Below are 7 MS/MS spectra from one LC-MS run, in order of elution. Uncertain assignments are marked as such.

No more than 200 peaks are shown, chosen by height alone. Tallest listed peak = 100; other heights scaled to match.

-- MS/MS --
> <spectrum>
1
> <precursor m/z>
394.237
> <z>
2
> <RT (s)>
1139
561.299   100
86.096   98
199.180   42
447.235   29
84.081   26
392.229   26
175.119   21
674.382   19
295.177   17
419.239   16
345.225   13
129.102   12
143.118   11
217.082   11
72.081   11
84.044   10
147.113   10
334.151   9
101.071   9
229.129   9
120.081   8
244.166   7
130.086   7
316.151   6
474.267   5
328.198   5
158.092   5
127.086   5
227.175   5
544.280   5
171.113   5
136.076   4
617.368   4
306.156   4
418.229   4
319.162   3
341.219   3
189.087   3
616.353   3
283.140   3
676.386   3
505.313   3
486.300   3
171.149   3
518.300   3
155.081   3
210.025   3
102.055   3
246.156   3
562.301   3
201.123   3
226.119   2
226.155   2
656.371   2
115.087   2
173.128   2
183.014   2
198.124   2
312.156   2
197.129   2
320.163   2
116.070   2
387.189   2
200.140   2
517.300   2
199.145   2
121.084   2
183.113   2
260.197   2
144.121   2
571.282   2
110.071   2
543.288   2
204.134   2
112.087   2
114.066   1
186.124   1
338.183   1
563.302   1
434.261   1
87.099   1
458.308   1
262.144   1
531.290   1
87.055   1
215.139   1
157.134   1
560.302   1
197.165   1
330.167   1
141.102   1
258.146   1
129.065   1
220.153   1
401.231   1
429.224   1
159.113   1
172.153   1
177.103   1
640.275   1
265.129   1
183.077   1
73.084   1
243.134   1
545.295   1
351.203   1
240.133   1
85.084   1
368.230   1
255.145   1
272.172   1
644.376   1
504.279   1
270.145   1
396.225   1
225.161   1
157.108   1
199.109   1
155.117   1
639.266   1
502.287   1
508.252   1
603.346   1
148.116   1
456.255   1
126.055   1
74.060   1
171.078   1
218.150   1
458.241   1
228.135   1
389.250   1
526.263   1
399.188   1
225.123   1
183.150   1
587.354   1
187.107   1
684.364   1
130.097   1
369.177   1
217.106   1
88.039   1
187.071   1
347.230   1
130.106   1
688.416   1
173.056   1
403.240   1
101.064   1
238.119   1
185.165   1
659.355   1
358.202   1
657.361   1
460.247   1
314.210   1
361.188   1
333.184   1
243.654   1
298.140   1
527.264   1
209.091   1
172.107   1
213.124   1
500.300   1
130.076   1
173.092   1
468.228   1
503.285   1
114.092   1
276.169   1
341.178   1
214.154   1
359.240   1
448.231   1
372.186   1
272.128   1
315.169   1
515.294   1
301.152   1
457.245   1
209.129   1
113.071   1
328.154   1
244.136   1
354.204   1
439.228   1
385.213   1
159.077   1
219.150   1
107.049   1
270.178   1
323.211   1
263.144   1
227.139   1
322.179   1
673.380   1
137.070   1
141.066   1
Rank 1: IISEVAR - 0.98
Monoisotopic mass: 786.4600 Da
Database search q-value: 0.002
Protein match: Sulfoquinovosyl transferase sqd2 (KIW84_034248, A0A9D4XY39)
Peak identities: 561.299: y5, 86.096: Imm-L/I, 199.180: a2, 175.119: y1, 674.382: y6, 345.225: y3, 143.118: int(VA-CO), 217.082: int(SE), 72.081: Imm-V, 84.044: Imm-E-H2O, 229.129: y2-NH3, 316.151: int(SEV), 474.267: y4, 328.198: y3-NH3, 158.092: y1-NH3, 227.175: b2, 171.113: int(VA), 189.087: int(SE-CO), 102.055: Imm-E, 246.156: y2, 562.301: y5 M+1, 201.123: int(IS), 656.371: y6-H2O, 173.128: int(IS-CO), 312.156: int(ISE-H2O), 387.189: int(SEVA), 183.113: int(IS-H2O), 144.121: int(VA-CO) M+1, 543.288: y5-H2O, 112.087: Imm-R-NH3, 563.302: y5 M+2, 87.099: Imm-L/I M+1, 330.167: int(ISE), 73.084: Imm-V M+1, 157.108: y1-H2O, 456.255: y4-H2O, 657.361: y6-NH3, 314.210: b3, 298.140: int(SEV-H2O), 457.245: y4-NH3

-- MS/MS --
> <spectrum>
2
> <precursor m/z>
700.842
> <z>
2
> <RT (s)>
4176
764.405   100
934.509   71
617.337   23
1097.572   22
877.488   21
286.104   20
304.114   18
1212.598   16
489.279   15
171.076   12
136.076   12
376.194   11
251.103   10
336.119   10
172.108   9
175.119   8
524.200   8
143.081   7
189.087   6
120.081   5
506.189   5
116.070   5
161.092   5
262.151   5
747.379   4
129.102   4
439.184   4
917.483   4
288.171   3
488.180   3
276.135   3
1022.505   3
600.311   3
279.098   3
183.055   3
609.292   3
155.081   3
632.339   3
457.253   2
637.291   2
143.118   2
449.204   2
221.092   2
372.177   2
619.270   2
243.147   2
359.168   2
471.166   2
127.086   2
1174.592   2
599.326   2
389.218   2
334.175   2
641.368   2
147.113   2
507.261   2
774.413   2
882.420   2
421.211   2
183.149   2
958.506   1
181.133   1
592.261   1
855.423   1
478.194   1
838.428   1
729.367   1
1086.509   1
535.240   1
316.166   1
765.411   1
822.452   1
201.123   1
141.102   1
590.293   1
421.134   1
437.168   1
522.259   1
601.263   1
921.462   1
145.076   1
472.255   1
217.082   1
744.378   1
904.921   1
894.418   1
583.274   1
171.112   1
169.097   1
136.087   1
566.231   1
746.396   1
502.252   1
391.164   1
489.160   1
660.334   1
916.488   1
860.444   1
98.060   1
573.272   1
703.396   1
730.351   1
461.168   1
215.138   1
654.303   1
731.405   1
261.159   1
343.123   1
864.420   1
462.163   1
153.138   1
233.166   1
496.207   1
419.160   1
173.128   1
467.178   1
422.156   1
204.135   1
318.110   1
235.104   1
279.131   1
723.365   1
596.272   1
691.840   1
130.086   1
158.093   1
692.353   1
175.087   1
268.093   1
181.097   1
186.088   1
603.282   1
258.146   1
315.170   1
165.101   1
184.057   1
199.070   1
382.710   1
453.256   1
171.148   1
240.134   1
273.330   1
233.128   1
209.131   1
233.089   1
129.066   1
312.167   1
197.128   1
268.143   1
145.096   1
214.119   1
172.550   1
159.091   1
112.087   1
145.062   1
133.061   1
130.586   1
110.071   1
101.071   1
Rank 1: no reliable match

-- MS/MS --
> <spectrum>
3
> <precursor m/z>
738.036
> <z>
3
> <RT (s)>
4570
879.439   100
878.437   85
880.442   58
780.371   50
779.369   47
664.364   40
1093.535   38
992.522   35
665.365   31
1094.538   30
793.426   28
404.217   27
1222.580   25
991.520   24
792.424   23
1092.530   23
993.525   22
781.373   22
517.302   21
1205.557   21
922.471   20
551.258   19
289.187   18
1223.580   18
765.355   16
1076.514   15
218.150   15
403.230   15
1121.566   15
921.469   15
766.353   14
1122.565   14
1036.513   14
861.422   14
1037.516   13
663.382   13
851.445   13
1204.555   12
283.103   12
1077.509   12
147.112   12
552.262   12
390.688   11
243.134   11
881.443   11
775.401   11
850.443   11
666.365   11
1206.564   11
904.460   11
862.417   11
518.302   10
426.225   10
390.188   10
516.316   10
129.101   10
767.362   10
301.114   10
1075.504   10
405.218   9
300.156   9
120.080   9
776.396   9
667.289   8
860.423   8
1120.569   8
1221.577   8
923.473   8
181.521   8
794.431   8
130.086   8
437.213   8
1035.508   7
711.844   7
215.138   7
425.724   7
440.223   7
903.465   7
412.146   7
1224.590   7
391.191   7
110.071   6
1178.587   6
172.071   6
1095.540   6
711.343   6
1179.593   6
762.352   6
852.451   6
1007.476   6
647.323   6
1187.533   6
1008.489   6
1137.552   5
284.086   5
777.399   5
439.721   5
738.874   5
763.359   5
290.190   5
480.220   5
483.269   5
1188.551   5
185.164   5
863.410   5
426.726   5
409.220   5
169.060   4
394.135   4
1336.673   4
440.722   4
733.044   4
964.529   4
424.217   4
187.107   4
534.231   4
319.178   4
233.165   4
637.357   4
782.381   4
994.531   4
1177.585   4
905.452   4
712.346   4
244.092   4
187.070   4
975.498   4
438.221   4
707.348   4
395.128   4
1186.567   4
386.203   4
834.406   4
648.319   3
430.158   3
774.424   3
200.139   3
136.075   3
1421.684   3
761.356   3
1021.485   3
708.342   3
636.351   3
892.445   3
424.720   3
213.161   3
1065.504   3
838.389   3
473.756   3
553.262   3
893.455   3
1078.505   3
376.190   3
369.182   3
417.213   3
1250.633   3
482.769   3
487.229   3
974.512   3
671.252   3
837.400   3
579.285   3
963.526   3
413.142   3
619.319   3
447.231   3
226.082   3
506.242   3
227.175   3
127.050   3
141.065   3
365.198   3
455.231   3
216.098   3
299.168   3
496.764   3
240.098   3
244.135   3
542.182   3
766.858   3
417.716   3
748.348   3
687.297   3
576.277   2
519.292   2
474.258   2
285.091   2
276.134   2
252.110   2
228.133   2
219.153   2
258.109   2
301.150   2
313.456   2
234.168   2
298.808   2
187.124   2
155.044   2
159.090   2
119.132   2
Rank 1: no confident match
Part of the spectrum fits: LGEHNIDVLEGNEQFINAAK, charge 3, m/z 737.70; its peaks: 147.112: y1, 218.150: y2, 289.187: y3, 300.156: b3, 403.230: y4, 437.213: b4, 516.316: y5, 551.258: b5, 663.382: y6, 779.369: b7, 878.437: b8, 991.520: b9, 1120.569: b10, 1177.585: b11

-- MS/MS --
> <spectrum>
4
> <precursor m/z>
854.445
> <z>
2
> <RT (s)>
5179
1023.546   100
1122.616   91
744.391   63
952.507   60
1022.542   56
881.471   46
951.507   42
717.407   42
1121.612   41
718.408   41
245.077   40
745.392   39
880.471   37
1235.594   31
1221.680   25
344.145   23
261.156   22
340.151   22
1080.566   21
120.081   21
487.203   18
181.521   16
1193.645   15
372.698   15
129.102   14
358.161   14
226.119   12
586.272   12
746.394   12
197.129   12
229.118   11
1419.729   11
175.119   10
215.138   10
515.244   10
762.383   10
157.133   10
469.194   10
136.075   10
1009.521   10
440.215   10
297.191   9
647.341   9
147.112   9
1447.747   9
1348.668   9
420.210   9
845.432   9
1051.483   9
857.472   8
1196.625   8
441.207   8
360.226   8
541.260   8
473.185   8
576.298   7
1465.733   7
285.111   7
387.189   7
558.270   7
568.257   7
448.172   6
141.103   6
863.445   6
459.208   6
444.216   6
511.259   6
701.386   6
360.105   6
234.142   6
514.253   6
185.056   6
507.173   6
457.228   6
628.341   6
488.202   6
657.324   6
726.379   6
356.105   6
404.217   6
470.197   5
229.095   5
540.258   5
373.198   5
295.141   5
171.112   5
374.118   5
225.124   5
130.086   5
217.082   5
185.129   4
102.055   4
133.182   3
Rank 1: none found

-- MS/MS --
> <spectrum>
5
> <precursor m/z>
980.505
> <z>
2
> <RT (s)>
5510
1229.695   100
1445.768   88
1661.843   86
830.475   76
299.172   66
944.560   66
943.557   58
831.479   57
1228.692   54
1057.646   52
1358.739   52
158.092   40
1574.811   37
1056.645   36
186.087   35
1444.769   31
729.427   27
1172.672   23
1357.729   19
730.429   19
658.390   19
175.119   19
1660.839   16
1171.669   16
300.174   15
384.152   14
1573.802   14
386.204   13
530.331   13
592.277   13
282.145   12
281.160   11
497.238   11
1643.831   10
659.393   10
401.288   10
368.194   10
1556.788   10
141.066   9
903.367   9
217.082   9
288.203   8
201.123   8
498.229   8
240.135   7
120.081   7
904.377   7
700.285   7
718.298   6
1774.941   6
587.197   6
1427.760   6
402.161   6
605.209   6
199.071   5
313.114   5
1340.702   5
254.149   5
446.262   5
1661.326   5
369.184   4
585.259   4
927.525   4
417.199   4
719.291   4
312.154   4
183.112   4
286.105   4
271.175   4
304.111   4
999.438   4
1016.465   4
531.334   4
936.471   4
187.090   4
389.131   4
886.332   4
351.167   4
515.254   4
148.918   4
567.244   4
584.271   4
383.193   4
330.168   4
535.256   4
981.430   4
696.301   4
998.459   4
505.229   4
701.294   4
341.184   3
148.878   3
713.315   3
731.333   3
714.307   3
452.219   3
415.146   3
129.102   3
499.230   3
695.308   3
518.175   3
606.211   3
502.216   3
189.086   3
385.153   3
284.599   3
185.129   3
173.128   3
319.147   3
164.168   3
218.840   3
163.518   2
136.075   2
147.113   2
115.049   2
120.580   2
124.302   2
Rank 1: no reliable match

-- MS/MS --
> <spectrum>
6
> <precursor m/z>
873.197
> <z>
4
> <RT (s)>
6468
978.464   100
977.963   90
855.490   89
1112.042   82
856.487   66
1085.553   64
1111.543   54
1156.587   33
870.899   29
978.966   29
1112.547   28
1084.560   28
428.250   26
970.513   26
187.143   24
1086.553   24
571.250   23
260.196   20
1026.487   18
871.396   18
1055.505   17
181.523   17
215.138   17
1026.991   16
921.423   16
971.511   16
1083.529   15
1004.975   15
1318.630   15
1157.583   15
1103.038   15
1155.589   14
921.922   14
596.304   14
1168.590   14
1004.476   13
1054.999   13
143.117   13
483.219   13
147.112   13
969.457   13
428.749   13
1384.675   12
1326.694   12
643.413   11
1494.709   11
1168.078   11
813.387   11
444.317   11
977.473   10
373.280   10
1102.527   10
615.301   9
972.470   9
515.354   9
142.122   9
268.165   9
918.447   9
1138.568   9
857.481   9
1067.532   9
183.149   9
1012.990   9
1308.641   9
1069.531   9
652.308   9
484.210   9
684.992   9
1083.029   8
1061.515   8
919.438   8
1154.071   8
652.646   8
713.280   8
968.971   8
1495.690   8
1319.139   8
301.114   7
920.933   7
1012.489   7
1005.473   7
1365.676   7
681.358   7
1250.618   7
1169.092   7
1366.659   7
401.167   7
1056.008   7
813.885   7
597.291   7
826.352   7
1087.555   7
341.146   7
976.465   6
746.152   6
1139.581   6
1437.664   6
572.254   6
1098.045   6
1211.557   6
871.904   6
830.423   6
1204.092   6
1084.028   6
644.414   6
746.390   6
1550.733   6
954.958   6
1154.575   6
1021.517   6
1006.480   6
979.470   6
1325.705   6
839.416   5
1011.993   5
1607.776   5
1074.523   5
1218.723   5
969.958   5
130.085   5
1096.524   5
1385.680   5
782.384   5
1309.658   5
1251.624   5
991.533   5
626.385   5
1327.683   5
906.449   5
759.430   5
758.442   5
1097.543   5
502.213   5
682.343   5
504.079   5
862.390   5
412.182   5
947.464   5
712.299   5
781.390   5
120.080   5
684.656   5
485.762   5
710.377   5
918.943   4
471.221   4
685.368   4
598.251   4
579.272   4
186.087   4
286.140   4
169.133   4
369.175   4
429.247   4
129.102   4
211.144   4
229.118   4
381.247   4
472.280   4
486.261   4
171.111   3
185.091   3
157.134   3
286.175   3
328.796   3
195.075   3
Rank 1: not identified

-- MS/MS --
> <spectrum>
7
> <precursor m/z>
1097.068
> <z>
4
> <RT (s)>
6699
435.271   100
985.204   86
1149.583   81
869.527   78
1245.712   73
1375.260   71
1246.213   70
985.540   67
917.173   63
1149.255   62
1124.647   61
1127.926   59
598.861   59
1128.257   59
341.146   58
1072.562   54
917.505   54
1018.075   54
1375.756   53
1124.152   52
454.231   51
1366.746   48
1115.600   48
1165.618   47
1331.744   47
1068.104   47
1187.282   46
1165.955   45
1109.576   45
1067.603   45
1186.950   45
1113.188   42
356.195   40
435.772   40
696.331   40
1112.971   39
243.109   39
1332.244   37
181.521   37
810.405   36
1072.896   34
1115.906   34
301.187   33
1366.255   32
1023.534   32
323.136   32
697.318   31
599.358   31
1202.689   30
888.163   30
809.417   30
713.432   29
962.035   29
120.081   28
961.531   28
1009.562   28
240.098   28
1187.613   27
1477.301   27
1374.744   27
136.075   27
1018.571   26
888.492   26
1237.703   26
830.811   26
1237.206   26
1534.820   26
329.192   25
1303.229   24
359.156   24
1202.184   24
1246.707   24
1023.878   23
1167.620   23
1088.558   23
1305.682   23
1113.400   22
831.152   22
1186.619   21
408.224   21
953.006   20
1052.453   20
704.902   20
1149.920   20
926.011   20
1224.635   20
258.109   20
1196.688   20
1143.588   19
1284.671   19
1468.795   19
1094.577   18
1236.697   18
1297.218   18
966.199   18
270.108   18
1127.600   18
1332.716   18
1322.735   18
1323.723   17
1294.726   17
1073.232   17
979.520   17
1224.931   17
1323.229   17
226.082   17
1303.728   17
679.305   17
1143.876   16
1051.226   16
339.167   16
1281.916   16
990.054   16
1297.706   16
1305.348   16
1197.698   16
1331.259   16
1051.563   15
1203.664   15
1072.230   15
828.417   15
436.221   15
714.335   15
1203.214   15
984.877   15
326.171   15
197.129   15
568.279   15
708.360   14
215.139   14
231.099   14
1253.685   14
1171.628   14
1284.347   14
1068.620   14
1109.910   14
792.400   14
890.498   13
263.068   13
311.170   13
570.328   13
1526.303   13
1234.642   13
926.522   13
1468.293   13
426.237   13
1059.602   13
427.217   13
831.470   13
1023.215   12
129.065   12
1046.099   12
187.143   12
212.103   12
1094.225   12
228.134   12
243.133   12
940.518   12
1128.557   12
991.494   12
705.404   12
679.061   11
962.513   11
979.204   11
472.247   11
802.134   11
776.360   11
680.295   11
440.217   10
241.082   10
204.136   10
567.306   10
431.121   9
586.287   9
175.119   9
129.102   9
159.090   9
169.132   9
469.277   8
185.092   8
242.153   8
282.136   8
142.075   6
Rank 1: no confident match

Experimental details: This one is from Lathyrus oleraceus. The sample: material: chloroplast membrane fraction; extract: sucrose gradient membrane fraction, in-gel tryptic digest. The protease used was trypsin. Instrument = Orbitrap Eclipse.